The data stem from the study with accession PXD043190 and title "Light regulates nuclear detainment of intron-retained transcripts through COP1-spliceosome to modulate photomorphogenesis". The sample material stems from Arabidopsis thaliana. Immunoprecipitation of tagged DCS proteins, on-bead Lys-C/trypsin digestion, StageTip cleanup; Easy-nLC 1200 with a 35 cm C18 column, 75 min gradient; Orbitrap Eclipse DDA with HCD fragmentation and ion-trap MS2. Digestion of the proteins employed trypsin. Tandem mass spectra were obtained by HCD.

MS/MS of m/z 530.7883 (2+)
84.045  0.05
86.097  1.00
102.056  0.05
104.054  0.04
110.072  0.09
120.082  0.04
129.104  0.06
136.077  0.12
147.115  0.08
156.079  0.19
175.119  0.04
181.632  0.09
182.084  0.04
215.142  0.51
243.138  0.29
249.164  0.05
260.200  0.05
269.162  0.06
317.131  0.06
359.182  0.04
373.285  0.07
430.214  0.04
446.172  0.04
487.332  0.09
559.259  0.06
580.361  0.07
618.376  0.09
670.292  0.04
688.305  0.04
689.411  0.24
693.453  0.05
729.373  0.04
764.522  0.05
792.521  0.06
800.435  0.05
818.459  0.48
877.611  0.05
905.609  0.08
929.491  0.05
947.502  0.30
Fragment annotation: immonium L/I at 86.097 | a2+ at 215.142 | y7+ at 818.459 | y8+ at 947.502 | b2+ at 243.138 | y6+ at 689.411 | y4+ at 487.332 | y5+ at 618.376 | y1+ at 147.115 | y3+ at 373.285 | y1-H2O+ at 129.104 | int AMN at 317.131 | y7-H2O+ at 800.435 | immonium E at 102.056 | y8-H2O+ at 929.491 | y2+ at 260.200 | immonium E-H2O at 84.045 | b6-H2O+ at 670.292 | int MNL at 359.182 | b6+ at 688.305 | immonium M at 104.054
Proposed sequence: IEEAMNLLK (99%)
Mods: none; Chemical formula: C46H81N11O15S; Intensity explained: 74%; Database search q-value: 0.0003; Neutral mass: 1059.562 Da; Residues the ladder does not order: none